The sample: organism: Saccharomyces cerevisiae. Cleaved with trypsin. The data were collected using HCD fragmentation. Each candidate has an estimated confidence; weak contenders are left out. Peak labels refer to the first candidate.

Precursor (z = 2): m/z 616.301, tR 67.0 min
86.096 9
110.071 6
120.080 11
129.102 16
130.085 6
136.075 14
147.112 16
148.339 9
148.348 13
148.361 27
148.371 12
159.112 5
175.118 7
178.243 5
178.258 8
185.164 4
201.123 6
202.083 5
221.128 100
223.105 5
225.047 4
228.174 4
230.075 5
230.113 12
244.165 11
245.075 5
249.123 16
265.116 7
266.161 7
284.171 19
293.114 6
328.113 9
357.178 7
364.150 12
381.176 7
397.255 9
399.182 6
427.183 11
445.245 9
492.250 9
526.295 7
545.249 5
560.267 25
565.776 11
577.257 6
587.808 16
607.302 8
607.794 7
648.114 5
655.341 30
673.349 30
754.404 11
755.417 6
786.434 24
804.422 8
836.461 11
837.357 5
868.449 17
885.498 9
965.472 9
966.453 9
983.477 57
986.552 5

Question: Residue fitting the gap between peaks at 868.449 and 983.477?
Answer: The residue mass of aspartate (D) is 115.027, which matches the gap of 115.028.

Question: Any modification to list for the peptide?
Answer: No, nothing to report.

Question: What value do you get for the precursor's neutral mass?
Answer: In daltons, 1230.587, from (m/z − 1.00728) × 2.

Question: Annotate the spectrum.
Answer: 147.11 = y1; 284.17 = y2; 397.26 = y3; 526.30 = y4; 655.34 = y5; 754.40 = y6; 868.45 = y7; 983.48 = y8; 492.25 = y8++; 565.78 = y9++; 249.12 = b2; 364.15 = b3; 577.26 = b5; 129.10 = y1-H2O; 130.09 = y1-NH3; 266.16 = y2-H2O; 965.47 = y8-H2O; 966.45 = y8-NH3; 221.13 = a2; 607.30 = precursor-H2O++; 607.79 = precursor-NH3++; 202.08 = int(DN-CO); 230.08 = int(DN); 86.10 = imm(L/I); 110.07 = imm(H); 120.08 = imm(F)

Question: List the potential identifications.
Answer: {"TFDNVEELHK": "firm, 99%"}

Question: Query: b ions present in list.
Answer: b2, b3 and b5.

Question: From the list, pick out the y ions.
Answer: y1, y2, y3, y4, y5, y6, y7, y8 and y9.

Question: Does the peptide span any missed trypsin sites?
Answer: Zero missed sites.

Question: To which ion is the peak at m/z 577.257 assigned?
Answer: The ion observed at m/z 577.257 is b5. It represents the first 5 residues (TFDNV), charge 1+.